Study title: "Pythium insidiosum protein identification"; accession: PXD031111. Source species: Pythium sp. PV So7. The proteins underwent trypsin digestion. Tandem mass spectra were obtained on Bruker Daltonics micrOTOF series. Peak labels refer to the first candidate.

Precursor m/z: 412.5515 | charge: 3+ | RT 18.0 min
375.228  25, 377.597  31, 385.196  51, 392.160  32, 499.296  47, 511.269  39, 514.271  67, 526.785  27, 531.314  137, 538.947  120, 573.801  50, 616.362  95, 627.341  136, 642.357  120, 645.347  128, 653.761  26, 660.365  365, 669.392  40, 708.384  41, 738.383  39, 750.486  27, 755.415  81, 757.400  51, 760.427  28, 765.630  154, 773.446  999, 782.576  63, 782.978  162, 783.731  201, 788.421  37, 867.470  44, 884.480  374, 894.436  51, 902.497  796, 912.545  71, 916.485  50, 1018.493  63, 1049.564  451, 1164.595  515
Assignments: 375.228 y3, 531.314 y4, 573.801 y9-H2O++, 642.357 y5-H2O, 660.365 y5, 773.446 y6, 884.480 y7-H2O, 902.497 y7, 1049.564 y8, 1164.595 y9
Proposed peptides:
* ADFELERIDK | 70%
* ADFEIERIDK | 25%
These differ only by I and L, which have the same mass.
Precursor neutral mass: 1234.633 Da